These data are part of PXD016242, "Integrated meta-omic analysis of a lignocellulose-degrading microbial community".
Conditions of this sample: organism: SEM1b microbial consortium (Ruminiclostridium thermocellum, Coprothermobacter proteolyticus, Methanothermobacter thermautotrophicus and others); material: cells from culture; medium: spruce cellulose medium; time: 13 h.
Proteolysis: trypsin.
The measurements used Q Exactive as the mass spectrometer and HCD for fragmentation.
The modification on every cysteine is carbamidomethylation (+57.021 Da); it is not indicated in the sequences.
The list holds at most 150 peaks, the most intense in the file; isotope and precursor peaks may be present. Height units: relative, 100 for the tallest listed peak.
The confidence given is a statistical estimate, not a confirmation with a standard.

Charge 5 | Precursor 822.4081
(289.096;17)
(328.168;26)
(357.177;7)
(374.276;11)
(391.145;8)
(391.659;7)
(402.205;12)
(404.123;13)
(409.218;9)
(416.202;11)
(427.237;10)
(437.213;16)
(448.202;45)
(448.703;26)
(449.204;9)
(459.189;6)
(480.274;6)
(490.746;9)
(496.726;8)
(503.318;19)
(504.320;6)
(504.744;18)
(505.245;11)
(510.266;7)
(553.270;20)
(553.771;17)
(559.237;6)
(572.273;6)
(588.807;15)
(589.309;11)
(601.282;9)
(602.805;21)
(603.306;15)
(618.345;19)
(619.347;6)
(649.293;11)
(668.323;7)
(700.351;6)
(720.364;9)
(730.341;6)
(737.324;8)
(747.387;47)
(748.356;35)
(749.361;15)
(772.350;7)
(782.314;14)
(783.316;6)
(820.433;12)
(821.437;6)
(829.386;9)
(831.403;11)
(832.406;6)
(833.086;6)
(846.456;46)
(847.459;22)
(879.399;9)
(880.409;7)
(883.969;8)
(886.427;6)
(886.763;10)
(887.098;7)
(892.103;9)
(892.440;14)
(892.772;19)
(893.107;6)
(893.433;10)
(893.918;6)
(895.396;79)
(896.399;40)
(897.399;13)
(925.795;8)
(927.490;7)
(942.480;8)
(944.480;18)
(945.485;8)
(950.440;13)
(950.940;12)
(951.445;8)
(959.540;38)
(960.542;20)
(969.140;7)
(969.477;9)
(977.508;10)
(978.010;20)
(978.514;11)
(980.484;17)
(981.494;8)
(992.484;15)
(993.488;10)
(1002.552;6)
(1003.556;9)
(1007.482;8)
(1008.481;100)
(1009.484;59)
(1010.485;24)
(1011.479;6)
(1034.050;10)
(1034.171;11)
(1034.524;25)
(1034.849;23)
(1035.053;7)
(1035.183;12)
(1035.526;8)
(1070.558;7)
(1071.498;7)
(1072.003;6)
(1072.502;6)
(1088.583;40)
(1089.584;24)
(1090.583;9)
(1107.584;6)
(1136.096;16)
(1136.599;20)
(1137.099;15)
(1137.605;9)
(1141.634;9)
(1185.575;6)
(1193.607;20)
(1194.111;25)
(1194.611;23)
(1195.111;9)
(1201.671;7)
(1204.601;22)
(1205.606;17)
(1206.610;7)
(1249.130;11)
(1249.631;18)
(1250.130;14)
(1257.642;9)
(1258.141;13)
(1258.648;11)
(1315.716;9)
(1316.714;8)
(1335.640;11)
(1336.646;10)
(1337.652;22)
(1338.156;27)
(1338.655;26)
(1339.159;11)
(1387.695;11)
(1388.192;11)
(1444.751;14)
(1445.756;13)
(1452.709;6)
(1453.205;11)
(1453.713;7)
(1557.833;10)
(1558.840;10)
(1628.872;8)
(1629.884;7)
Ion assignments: 374.276 is y3 | 503.318 is y4 | 618.345 is y5 | 747.387 is y6 | 846.456 is y7 | 959.540 is y8 | 480.274 is y8++ | 1088.583 is y9 | 1201.671 is y10 | 1315.716 is y11 | 1444.751 is y12 | 1557.833 is y13 | 1628.872 is y14 | 977.508 is y17++ | 1034.050 is y18++ | 1107.584 is y19++ | 1136.096 is y20++ | 1193.607 is y21++ | 1257.642 is y22++ | 1337.652 is y23++ | 892.103 is y23+++ | 1452.709 is y25++ | 437.213 is b4 | 649.293 is b6 | 748.356 is b7 | 895.396 is b8 | 448.202 is b8++ | 1008.481 is b9 | 504.744 is b9++ | 553.270 is b10++ | 1204.601 is b11 | 602.805 is b11++ | 1335.640 is b12 | 668.323 is b12++ | 1007.482 is b27+++ | 1249.130 is y22-NH3++ | 831.403 is b8-CH4SO | 944.480 is b9-CH4SO | 409.218 is a4 | 720.364 is a7 | 980.484 is a9 | 289.096 is CQ internal | 328.168 is PVM internal | 357.177 is IEN internal | 391.145 is MVC internal | 404.123 is CQD internal | 427.237 is PVMV internal | 459.189 is PDVM[+15.9949] internal | 572.273 is PDVM[+15.9949]L internal | 448.703 is b8++ isotope | 449.204 is b8++ 2nd isotope | 504.320 is y4 isotope | 505.245 is b9++ isotope | 553.771 is b10++ isotope | 603.306 is b11++ isotope | 619.347 is y5 isotope | 749.361 is b7 isotope | 832.406 is b8-CH4SO isotope | 847.459 is y7 isotope | 892.440 is y23+++ isotope | 892.772 is y23+++ 2nd isotope | 893.107 is y23+++ 3rd isotope | 896.399 is b8 isotope | 897.399 is b8 2nd isotope | 945.485 is b9-CH4SO isotope | 960.542 is y8 isotope | 978.010 is y17++ isotope | 978.514 is y17++ 2nd isotope | 981.494 is a9 isotope | 1009.484 is b9 isotope | 1010.485 is b9 2nd isotope | 1089.584 is y9 isotope | 1090.583 is y9 2nd isotope | 1136.599 is y20++ isotope | 1137.099 is y20++ 2nd isotope | 1137.605 is y20++ 3rd isotope | 1194.111 is y21++ isotope | 1194.611 is y21++ 2nd isotope | 1195.111 is y21++ 3rd isotope | 1205.606 is b11 isotope | 1206.610 is b11 2nd isotope | 1249.631 is y22-NH3++ isotope | 1250.130 is y22-NH3++ 2nd isotope | 1258.141 is y22++ isotope | 1258.648 is y22++ 2nd isotope | 1316.714 is y11 isotope | 1336.646 is b12 isotope | 1338.156 is y23++ isotope | 1338.655 is y23++ 2nd isotope | 1339.159 is y23++ 3rd isotope | 1445.756 is y12 isotope | 1453.205 is y25++ isotope | 1453.713 is y25++ 2nd isotope | 1558.840 is y13 isotope | 1629.884 is y14 isotope
Suggested sequence: IGEHPDVM[+15.9949]LPVMVCQDGFITSHAIENIELVEDEKVK
Match probability: 0.99
Other candidates: nothing close
Modified residues: oxidation on M8
Formula: C179H287N45O59S3
Calculated mass: 4107.0003 Da
Precursor error: +0.9 ppm
Bonds covered: 27 of 35
Protein: Pyruvate flavodoxin/ferredoxin oxidoreductase domain protein (Cthe_2392, A3DI15)
Residues: 153-188
Species: Acetivibrio thermocellus
Observed mass: 4107.004 Da
Order not shown by the fragments: I1-H4, P5-D6, T20-H22, K34-K36